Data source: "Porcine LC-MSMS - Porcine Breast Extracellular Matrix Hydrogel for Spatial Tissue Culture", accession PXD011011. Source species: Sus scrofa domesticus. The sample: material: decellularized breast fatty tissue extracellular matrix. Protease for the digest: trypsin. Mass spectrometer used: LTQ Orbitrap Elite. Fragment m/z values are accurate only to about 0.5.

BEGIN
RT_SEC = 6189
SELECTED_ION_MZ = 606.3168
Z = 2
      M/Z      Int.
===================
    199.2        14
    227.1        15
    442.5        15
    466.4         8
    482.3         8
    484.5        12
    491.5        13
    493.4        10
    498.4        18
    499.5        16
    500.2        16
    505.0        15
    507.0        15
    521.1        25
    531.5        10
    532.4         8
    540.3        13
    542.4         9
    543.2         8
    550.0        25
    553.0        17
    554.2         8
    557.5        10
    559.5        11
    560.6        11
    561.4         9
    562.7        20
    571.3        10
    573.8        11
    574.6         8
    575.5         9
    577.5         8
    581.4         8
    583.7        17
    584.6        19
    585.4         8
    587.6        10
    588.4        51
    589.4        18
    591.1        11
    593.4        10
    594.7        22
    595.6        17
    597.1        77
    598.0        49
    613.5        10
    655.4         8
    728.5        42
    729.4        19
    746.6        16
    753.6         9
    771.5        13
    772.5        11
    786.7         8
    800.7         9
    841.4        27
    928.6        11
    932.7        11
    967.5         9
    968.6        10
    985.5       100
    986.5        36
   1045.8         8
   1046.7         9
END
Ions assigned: y4 at 500.2; y5 at 613.5; y6 at 728.5; y7 at 841.4; y8 at 928.6; y9 at 985.5; y9++ at 493.4; y10++ at 550.0; b2 at 227.1; y4-H2O at 482.3; y9-H2O at 967.5; b6-H2O at 581.4; a2 at 199.2; p-H2O++ at 597.1; y6 isotope at 729.4; y9 isotope at 986.5
Best hit: LLGSIDIDHTQ - confident
Elemental formula: C52H86N14O19
Explained intensity: 39%
Bond coverage: 7 of 10
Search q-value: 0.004
Measured neutral mass: 1210.619 Da
Residues the ladder does not order: D8-Q11